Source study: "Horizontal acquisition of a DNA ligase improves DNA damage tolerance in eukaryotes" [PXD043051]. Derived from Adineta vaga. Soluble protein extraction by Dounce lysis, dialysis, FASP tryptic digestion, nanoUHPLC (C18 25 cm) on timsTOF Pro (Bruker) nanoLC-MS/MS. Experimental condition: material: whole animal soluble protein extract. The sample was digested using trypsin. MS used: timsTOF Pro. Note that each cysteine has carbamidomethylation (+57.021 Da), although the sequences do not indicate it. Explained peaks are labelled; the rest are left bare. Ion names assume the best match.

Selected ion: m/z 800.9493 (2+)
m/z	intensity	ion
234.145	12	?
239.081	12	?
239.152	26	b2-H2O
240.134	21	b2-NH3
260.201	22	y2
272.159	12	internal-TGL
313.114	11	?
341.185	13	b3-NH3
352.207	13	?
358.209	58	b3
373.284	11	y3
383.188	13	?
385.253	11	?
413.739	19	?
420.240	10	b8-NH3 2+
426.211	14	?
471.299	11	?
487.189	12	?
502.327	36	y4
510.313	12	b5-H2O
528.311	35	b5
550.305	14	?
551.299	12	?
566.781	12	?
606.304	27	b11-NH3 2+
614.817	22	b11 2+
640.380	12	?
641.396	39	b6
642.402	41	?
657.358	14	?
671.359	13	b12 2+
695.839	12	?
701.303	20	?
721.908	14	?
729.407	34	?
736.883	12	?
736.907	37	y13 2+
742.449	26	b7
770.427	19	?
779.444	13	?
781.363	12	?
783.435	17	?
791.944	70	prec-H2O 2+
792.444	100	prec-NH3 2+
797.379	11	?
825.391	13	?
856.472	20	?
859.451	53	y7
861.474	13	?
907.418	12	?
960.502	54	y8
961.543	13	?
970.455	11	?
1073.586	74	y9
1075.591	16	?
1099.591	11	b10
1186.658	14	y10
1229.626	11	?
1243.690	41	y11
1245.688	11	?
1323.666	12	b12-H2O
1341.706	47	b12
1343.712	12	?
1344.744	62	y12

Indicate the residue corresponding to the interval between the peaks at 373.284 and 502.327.
The gap amounts to 129.043; the matching residue is glutamate (E) at residue mass 129.043.

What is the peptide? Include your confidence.
* KQTGLLTNNEELLK (0.99)

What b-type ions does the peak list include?
b3, b5, b6, b7, b10, b11 and b12.